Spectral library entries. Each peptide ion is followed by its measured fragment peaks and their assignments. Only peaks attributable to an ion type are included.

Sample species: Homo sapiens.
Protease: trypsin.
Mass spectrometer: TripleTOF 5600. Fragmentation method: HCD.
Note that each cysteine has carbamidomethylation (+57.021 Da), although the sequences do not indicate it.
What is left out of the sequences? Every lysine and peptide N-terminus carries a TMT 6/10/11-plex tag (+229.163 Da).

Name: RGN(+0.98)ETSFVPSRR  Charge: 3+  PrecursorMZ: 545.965
{112.0866, 0.12} (R-17 immonium)
{120.0807, 0.35} (F immonium)
{158.0924, 0.14} (y1-17)
{175.1188, 0.96} (y1)
{230.1701, 1.00} (cleaved tag)
{258.1572, 0.20} (y4^2+)
{279.6641, 0.33} (b3^2+)
{341.1931, 0.17} (int. PSR)
{344.1867, 0.10} (b4^2+)
{438.2309, 0.15} (b6^2+)
{498.2775, 0.29} (y4-17)
{511.7601, 0.24} (b7^2+)
{515.3044, 0.39} (y4)
{540.2935, 0.29} (parent-17^3+)
{558.3233, 0.16} (b3)
{670.3318, 0.12} (b4-17)
{731.3812, 0.12} (b11^2+)
{858.4231, 0.16} (b6-17)
{875.4590, 0.13} (b6)
Chance of being right: 95%